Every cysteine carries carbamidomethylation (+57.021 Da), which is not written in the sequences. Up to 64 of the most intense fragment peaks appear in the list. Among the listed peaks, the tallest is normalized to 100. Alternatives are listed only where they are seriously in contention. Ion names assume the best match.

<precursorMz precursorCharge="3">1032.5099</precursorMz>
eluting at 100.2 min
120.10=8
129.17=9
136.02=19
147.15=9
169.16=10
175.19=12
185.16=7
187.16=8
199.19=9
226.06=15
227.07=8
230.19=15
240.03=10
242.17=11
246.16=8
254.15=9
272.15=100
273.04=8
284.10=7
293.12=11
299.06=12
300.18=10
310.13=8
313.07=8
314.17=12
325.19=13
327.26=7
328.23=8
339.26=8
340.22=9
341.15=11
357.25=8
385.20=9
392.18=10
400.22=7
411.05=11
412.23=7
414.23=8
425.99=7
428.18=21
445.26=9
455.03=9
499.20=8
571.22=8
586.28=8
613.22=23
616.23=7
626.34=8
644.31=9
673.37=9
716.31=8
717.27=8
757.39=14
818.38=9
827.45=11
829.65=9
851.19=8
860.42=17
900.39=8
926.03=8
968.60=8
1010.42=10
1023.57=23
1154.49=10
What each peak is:
y1 +R	175.19
y2 +P	272.15
y5 +QAD	586.28
y7 +QL	827.45
y7 2+	414.23
y10 +DIV	1154.49
y21 3+	818.38
b2 +EY	293.12
b5 +ITH	644.31
b6 +L	757.39
b5-H2O	626.34
a5	616.23
y2-H2O or b4 2+	254.15
Y immonium	136.02
Best candidate: EYITHLVQSAYYDTEKDIVQLQADPR
Match probability: 0.90
Modifications: none | Chemical formula: C138H211N35O46 | Calculated monoisotopic mass: 3094.5247 Da | Precursor error: -5.4 ppm | Explained intensity: 32% | Bond coverage: 8 of 25 | Precursor neutral mass: 3094.508 Da | Order not shown by the fragments: E1-Y2, I3-H5, V7-K16, D17-V19, Q20-L21, Q22-D24

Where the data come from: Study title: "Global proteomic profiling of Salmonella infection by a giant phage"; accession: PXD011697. The origin of the sample is Salmonella phage SPN3US. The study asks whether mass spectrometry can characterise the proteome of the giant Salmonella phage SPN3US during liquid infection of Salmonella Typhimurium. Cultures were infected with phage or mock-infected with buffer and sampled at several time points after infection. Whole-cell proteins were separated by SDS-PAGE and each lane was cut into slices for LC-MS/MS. Recorded for this sample: material: cells; medium: M9CA medium with glucose. Proteins were proteolysed with trypsin. Acquisition was done on Orbitrap Fusion Lumos. The fragment scans are low resolution (about ±0.5 m/z).